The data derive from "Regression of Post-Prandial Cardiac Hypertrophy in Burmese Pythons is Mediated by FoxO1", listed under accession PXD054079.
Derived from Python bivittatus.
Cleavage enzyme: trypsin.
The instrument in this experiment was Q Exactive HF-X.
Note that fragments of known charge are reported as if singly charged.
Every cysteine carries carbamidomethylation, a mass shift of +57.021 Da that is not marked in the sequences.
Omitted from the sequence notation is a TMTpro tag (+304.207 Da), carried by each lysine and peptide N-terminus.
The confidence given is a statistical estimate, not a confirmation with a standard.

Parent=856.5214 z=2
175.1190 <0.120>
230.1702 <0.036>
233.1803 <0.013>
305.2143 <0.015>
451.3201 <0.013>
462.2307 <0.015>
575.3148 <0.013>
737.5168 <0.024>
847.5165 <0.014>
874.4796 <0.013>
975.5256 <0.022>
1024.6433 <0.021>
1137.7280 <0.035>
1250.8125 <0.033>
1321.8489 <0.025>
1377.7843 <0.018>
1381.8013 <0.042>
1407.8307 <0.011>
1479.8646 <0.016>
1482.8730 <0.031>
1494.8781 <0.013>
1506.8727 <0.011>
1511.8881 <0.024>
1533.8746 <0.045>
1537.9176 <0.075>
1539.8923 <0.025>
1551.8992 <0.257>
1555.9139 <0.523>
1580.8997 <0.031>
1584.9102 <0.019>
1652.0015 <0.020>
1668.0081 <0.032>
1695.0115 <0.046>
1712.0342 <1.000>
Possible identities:
* KTWILATDR (99%)
Modifications: only the fixed ones | Chemical formula: C66[13C]14H132N16[15N]4O20 | Bond coverage: 7 of 8 | From protein: Titin (TTN, A0A9F5I8Y1) | Residues: 12426-12434 | Species: Python bivittatus
Assignments:
175.1190 <0.120> [y1]
230.1702 <0.036> [?]
233.1803 <0.013> [?]
305.2143 <0.015> [whole tag]
451.3201 <0.013> [?]
462.2307 <0.015> [y4]
575.3148 <0.013> [y5]
737.5168 <0.024> [b1]
847.5165 <0.014> [prec-H2O++]
874.4796 <0.013> [y7]
975.5256 <0.022> [y8]
1024.6433 <0.021> [b3]
1137.7280 <0.035> [b4]
1250.8125 <0.033> [b5]
1321.8489 <0.025> [b6]
1377.7843 <0.018> [?]
1381.8013 <0.042> [?]
1407.8307 <0.011> [?]
1479.8646 <0.016> [?]
1482.8730 <0.031> [?]
1494.8781 <0.013> [?]
1506.8727 <0.011> [?]
1511.8881 <0.024> [?]
1533.8746 <0.045> [?]
1537.9176 <0.075> [b8]
1539.8923 <0.025> [?]
1551.8992 <0.257> [?]
1555.9139 <0.523> [?]
1580.8997 <0.031> [?]
1584.9102 <0.019> [?]
1652.0015 <0.020> [?]
1668.0081 <0.032> [?]
1695.0115 <0.046> [?]
1712.0342 <1.000> [prec]